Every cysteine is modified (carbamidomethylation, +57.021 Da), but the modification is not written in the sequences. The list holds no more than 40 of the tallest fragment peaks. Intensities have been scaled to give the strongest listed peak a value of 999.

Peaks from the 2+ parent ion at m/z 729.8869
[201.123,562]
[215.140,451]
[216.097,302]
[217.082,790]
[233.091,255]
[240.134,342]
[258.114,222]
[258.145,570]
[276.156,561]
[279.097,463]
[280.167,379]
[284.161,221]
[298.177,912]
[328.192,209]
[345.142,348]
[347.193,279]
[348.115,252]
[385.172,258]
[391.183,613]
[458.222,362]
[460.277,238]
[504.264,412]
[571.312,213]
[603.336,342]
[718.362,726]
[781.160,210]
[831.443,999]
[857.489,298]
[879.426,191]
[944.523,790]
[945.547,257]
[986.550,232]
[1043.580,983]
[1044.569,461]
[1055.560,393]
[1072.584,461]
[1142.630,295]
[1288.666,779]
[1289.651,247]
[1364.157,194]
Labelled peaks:
y(2)	276.16
y(3)	391.18
y(4)	504.26
y(5)	603.34
y(6)	718.36
y(7)	831.44
y(8)	944.52
y(9)	1072.58
y(11)	1288.67
b(3)	258.15
y(9)-17	1055.56
b(3)-18	240.13
int. SE	217.08
int. SEQ	345.14
int. SEQL	458.22
Interpretation: AVSEQLLDVIDEK
Conf.: 99%
Precursor mass error: -1.4 ppm
Share of listed intensity explained: 50%
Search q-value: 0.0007
From protein: Type II methyltransferase M.AquIB (aquIMB, P34883)
Position in protein: 127-139
Order not fixed by the main ion series: A1-V2, E12-K13

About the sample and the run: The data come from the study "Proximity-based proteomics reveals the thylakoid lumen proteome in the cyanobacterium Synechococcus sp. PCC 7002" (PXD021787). Species in the dataset: Synechococcus sp. and Picosynechococcus sp. PCC 7002. Sample conditions: strain: PCC 7002; material: cells; medium: A+ medium, 37 °C, continuous light; treatment: biotin-phenol 2.5 mM 30 min then H2O2 10 mM 1 min (APEX2 labelling); extract: streptavidin enrichment of biotinylated proteins, on-bead trypsin digest. Peptides were produced with trypsin as the protease. Measurements were performed with Q Exactive HF-X as the instrument. Fragment peaks have been charge-reduced to 1+ wherever their charge could be determined.